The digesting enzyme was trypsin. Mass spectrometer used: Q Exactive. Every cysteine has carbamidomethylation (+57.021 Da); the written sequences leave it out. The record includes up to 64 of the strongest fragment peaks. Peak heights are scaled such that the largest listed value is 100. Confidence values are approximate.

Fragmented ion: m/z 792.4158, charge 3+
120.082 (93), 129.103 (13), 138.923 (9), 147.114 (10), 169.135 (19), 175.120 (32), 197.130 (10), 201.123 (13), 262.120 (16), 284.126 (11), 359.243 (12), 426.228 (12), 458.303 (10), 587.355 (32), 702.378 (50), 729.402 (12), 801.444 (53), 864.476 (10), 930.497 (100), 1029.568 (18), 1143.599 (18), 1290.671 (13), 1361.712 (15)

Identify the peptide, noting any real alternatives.
ADPVSAFGGIVAFNVEVDEVLAR
Reliability: confident, 99%
Other contenders: n/a

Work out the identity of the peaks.
y1 175.120 | y3 359.243 | y4 458.303 | y5 587.355 | y6 702.378 | y7 801.444 | y8 930.497 | y9 1029.568 | y10 1143.599 | y11 1290.671 | y12 1361.712 | b3 284.126 | int(PV-CO) 169.135 | int(PV) 197.130 | int(FN) 262.120 | Imm-F 120.082

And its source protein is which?
(thale cress) hypothetical protein (AT9943_LOCUS8524, A0A7G2EHA6), residues 370 to 392 (other genes whose proteins hold it: 3).

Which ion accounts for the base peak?
m/z 930.497 is y8: the last 8 residues (EVDEVLAR), charge 1+.

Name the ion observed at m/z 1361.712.
m/z 1361.712 is identified as y12, representing the last 12 residues (AFNVEVDEVLAR), charge 1+.

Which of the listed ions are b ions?
b3.